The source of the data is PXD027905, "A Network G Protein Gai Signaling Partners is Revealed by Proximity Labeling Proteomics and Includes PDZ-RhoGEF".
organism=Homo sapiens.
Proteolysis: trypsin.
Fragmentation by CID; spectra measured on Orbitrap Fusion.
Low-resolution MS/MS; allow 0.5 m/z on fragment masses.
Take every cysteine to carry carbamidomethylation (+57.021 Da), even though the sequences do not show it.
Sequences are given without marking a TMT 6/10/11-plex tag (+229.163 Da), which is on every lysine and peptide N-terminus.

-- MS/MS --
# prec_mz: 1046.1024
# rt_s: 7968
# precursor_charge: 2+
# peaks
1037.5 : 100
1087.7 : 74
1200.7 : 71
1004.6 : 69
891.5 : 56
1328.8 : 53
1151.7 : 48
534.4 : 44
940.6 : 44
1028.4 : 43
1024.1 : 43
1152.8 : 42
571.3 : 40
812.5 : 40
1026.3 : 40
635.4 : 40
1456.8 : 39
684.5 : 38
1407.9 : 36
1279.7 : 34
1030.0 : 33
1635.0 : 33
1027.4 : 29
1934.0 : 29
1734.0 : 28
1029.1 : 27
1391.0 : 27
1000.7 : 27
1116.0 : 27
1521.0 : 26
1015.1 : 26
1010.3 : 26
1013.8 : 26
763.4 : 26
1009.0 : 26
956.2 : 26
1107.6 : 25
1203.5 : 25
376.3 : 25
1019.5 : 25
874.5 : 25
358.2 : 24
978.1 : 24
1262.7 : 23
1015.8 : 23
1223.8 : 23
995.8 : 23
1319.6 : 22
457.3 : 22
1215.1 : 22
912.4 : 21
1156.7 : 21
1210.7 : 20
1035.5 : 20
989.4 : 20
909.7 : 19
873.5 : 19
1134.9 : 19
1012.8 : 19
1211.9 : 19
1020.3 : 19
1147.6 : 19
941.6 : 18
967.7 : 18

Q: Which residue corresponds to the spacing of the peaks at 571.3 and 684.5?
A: The distance between the peaks is 113.2, which fits the residue mass of leucine or isoleucine (L/I), 113.1.

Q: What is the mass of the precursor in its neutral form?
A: 2090.190 Da, which is the difference m/z − 1.00728 multiplied by 2.

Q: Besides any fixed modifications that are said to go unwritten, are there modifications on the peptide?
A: Nope.

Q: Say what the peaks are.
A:
  358.2 b1
  376.3 y1
  457.3 b2
  534.4 y3
  571.3 b3
  635.4 y4
  684.5 b4
  763.4 y5
  812.5 b5
  873.5 y6-H2O
  874.5 y6-NH3
  891.5 y6
  940.6 b6
  941.6 b6 isotope
  1004.6 y7
  1037.5 prec-H2O++
  1087.7 b7
  1151.7 y8
  1152.8 y8 isotope
  1200.7 b8
  1262.7 y9-NH3
  1279.7 y9
  1328.8 b9
  1407.9 y10
  1456.8 b10
  1521.0 y11
  1635.0 y12
  1734.0 y13

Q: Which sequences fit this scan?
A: QVNLQQFIQQTGTK (99%)

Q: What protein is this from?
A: Ras association domain-containing protein 8 (RASSF8, Q8NHQ8), residues 346 to 359.

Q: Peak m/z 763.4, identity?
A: The signal at m/z 763.4 is annotated y5: the last 5 residues (QTGTK), charge 1+.

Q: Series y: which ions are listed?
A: y1, y3, y4, y5, y6, y7, y8, y9, y10, y11, y12 and y13.